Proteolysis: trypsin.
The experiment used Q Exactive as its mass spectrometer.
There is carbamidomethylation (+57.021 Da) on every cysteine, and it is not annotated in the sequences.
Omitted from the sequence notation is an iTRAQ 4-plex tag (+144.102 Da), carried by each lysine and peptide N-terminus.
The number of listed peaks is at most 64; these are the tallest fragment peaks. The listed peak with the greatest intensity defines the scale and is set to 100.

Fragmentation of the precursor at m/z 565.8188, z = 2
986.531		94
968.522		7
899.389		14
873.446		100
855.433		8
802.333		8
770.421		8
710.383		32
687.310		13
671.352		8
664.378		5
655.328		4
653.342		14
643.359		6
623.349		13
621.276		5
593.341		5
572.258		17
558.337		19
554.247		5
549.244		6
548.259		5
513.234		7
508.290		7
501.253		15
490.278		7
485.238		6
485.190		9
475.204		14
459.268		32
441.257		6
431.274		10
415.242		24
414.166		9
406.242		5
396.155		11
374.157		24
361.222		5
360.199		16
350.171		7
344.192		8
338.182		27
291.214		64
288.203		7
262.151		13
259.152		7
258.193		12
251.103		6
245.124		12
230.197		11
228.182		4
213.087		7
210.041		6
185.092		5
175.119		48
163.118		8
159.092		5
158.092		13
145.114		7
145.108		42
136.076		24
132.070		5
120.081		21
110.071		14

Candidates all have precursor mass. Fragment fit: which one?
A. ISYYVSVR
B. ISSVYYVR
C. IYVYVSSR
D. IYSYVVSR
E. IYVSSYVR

Option D, IYSYVVSR.

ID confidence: firm
Peak labels:
ion	m/z
immonium Y	136.076
whole tag	145.108
y1-NH3	158.092
y1	175.119
a1	230.197
y2-NH3	245.124
b1	258.193
y2	262.151
y3-NH3	344.192
int(SYV)	350.171
y3	361.222
int(YSY-H2O)	396.155
int(YSY)	414.166
b3-H2O	490.278
b3	508.290
int(YSYV)	513.234
y5	623.349
a4	643.359
b4-H2O	653.342
b4	671.352
y6	710.383
b5	770.421
y7-H2O	855.433
y7	873.446